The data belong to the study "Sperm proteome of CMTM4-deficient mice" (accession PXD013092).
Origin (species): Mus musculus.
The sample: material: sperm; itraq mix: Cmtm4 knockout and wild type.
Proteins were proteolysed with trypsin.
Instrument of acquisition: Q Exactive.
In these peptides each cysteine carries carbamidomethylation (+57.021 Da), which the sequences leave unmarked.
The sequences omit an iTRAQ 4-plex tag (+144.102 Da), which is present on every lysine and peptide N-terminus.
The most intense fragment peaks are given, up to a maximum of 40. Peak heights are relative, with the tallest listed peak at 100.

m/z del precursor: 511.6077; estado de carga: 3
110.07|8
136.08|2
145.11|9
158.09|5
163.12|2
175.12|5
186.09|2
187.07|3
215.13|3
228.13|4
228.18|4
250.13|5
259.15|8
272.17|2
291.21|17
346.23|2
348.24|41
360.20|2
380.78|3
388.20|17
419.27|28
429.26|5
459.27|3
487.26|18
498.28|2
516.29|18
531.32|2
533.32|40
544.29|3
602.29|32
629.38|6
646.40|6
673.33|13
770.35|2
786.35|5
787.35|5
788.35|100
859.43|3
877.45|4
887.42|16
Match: NEVDADVINAGK - 99%
Molecular formula: C59[13C]6H109N17[15N]2O23
Calculated mass: 1531.8086 Da
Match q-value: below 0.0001
Stretches of unproven order: none
Annotated peaks:
145.11	cleaved tag
158.09	NA-CO internal
186.09	NA internal
187.07	DA internal
228.13	IN internal
259.15	b1
291.21	y1
348.24	y2
360.20	a2
388.20	b2
419.27	y3
459.27	a3
487.26	b3
516.29	y4-NH3
533.32	y4
602.29	b4
629.38	y5-NH3
646.40	y5
673.33	b5
770.35	b6-H2O
788.35	b6
859.43	a7
887.42	b7